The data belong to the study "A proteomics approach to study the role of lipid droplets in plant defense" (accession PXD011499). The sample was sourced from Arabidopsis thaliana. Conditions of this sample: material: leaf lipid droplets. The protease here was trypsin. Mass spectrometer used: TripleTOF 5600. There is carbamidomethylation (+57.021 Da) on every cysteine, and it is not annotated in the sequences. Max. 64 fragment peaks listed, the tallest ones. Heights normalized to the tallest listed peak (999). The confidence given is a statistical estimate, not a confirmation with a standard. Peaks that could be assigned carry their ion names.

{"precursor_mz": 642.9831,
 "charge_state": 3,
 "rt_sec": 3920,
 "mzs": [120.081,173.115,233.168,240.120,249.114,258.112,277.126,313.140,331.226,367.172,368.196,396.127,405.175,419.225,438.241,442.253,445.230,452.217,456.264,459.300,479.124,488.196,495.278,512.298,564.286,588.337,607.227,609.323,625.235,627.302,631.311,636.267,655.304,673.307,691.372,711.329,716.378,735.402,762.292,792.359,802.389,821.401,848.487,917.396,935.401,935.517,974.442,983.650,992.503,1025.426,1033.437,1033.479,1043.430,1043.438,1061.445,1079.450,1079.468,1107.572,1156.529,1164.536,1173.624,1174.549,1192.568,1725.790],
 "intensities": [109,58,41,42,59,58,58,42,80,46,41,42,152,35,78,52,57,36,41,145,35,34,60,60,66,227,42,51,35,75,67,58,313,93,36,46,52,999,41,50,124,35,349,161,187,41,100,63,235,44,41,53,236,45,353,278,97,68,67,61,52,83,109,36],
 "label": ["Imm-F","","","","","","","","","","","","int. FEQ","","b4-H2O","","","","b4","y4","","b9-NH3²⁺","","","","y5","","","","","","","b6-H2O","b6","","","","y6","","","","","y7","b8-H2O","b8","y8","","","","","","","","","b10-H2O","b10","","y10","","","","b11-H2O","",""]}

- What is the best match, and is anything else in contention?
  EAVRGCFDGSLFEQIAK
Estimated probability: 99%
Also possible: n/a

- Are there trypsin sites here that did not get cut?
  1; cleavage was missed after R4.